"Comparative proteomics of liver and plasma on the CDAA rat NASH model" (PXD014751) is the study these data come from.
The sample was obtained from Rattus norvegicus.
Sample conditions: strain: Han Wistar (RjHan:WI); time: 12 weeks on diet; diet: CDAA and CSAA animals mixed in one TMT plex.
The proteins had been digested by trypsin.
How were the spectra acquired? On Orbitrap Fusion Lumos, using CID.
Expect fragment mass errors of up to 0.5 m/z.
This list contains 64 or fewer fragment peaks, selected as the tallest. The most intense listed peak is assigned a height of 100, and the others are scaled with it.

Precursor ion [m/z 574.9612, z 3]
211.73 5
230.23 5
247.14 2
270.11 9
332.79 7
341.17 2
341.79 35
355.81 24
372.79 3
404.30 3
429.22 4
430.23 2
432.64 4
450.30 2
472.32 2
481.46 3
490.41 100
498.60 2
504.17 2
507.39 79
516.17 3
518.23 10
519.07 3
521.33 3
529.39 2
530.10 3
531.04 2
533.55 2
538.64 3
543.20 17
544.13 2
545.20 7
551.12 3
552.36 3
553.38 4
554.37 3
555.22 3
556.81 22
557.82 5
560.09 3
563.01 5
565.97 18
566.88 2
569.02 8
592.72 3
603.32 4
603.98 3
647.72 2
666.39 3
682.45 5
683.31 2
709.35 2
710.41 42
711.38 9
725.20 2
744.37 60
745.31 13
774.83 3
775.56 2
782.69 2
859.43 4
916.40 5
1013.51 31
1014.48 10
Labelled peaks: 355.81 b5++, 404.30 b6++, 429.22 b2+, 490.41 b8++, 507.39 y9++, 518.23 y4+, 519.07 y4+ iso1, 569.02 prec-H2O+++, 603.32 b10++, 682.45 a5+, 710.41 b5+, 711.38 b5+ iso1, 744.37 y6+, 745.31 y6+ iso1, 774.83 b13++, 859.43 y7+, 916.40 y8+, 1013.51 y9+, 1014.48 y9+ iso1
Peptide matches:
1) K(+229.16)ASGHPGDPESQQR, more likely than not, 75%
2) (+229.16)-KASGHPGDPESQQR, less likely, 20%
These differ only in where the modification sits.
Neutral mass: 1721.862 Da